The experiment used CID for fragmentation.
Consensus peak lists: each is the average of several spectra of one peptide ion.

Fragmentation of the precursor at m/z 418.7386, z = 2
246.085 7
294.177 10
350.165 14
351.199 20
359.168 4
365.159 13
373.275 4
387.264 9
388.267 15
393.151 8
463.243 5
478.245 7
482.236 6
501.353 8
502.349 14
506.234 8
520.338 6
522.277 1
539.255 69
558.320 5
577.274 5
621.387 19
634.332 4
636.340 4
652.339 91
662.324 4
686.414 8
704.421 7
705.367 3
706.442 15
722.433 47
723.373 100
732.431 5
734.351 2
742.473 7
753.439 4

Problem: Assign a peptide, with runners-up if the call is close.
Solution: LALGMGFK (confident, 99%)

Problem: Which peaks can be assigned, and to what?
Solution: 723.37 is y7 | 652.34 is y6 | 539.26 is y5 | 351.20 is y3 | 294.18 is y2 | 393.15 is internal GMGF | 246.09 is internal GMG | 482.24 is y4 | 359.17 is internal LGMG